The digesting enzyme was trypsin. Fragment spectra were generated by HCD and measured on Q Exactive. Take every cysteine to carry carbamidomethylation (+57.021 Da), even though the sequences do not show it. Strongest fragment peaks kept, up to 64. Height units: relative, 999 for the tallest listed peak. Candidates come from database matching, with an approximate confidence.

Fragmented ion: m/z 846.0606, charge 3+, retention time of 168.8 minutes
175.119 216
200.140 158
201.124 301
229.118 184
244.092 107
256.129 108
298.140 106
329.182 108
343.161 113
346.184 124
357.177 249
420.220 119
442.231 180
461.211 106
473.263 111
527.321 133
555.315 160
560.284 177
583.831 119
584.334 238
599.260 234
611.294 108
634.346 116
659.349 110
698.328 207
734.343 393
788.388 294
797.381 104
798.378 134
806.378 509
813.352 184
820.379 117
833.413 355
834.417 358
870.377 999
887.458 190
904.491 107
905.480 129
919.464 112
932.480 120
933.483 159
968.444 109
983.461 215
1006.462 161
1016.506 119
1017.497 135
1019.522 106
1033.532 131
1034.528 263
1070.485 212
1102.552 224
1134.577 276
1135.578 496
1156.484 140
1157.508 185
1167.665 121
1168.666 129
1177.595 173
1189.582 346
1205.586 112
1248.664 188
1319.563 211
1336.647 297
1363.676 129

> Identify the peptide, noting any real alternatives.
1. AKPAEFFLDADSSSSLGDVNYM[Oxidation]R | 0.99

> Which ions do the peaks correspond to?
175.119 y1, 200.140 b2, 298.140 internal PAE, 599.260 y4, 698.328 y5, 806.378 y7-CH4SO, 813.352 y6, 870.377 y7, 887.458 b8-NH3, 904.491 b8, 919.464 y8-CH4SO, 983.461 y8, 1019.522 b9, 1070.485 y9, 1177.595 a11, 1205.586 b11